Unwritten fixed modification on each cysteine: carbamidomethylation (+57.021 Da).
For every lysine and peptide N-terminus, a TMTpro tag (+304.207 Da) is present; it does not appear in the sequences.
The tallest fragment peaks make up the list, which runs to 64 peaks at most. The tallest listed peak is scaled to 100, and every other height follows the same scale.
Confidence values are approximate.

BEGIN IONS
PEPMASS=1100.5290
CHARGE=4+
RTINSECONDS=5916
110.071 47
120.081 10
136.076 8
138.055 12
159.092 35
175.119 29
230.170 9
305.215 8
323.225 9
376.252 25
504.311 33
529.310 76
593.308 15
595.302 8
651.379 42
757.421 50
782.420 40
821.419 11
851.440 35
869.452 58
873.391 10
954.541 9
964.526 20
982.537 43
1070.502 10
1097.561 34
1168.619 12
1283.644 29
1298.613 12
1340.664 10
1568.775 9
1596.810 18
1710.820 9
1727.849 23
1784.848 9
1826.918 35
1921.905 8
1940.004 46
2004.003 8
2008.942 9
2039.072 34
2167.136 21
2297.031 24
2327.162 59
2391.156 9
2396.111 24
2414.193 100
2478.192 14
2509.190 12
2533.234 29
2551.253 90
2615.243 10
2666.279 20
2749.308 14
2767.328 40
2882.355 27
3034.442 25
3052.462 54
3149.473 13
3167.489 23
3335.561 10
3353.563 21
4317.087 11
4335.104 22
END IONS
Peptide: AQFMSLWDGLDTDHSCQVIVMGATNRPQDLDSAIM(ox)R, 99%
PTMs: oxidation on M35
Elemental formula: C180[13C]7H297N51[15N]2O61S4
Mass error: +1.0 ppm
Intensity explained: 88%
Protein: Outer mitochondrial transmembrane helix translocase (Atad1, Q505J9)
Location: 214-249
Species: Rattus norvegicus
Neutral mass: 4398.087 Da
Residues the ladder does not order: L10-D11, T12-D13, C16-Q17, V20-D29, L30-D31, A33-M35
Peak annotations:
m/z 110.07: immonium H
m/z 120.08: immonium F
m/z 159.09: immonium W
m/z 175.12: y1
m/z 305.22: whole tag
m/z 376.25: b1
m/z 504.31: b2
m/z 529.31: y5-CH4SO
m/z 593.31: y5
m/z 651.38: b3
m/z 757.42: y7-CH4SO
m/z 782.42: b4
m/z 821.42: y7
m/z 851.44: b5-H2O
m/z 869.45: b5
m/z 954.54: a6
m/z 964.53: b6-H2O
m/z 982.54: b6
m/z 1097.56: y10-CH4SO
m/z 1168.62: b7
m/z 1283.64: b8
m/z 1298.61: b32³⁺
m/z 1340.66: b9
m/z 1568.78: b11
m/z 1596.81: y15-CH4SO
m/z 1727.85: y16-CH4SO
m/z 1784.85: b13
m/z 1826.92: y17-CH4SO
m/z 1921.91: b14
m/z 1940.00: y18-CH4SO
m/z 2004.00: y18
m/z 2008.94: b15
m/z 2039.07: y19-CH4SO
m/z 2167.14: y20-CH4SO
m/z 2297.03: b17
m/z 2327.16: y21-CH4SO
m/z 2391.16: y21
m/z 2396.11: b18
m/z 2414.19: y22-CH4SO
m/z 2478.19: y22
m/z 2509.19: b19
m/z 2551.25: y23-CH4SO
m/z 2615.24: y23
m/z 2666.28: y24-CH4SO
m/z 2767.33: y25-CH4SO
m/z 2882.36: y26-CH4SO
m/z 3052.46: y28-CH4SO
m/z 3167.49: y29-CH4SO
m/z 3353.56: y30-CH4SO

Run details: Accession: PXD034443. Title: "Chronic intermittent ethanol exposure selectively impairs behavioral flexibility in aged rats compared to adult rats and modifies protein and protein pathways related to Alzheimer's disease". Taxon: Rattus norvegicus. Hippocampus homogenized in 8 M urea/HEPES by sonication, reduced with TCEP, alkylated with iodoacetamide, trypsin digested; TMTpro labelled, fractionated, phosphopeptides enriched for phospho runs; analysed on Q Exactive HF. Sample conditions: material: hippocampus; time: young adult (8 weeks old at start); tmt mix: ethanol gavage and water gavage rats; fraction: 5. The protein sample was treated with trypsin for digestion. What were the spectra measured on? Q Exactive HF.